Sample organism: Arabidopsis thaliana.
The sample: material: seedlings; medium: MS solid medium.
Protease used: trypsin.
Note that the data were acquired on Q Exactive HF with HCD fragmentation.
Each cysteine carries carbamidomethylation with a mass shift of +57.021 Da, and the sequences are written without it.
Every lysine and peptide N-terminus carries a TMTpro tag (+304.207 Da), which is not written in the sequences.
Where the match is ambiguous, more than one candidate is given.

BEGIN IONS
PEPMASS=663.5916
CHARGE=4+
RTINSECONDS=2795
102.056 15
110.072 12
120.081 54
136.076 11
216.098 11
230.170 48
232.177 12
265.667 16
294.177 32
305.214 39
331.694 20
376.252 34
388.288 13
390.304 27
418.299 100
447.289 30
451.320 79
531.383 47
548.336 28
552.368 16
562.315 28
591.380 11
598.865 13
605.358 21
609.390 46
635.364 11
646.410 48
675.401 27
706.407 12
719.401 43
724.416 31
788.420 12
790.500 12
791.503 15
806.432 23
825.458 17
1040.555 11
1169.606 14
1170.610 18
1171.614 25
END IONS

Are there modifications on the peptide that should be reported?
None.

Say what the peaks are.
ion	m/z
imm(E)	102.056
imm(F)	120.081
SQ internal	216.098
cleaved tag	305.214
b1+	376.252
b2+	447.289
y1+	451.320
b3+	548.336
y2+	552.368
y3-H2O+	591.380
b4+	605.358
y3+	609.390
y4-H2O+	706.407
b6+	719.401
y4+	724.416
b7-H2O+	788.420
b7+	806.432
y7+	1040.555

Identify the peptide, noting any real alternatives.
1. AATGGGSSEGGNFTITSQDGTK (confident)

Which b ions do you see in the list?
b1, b2, b3, b4, b6 and b7.

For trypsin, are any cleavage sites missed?
Zero.

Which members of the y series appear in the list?
y1, y2, y3, y4 and y7.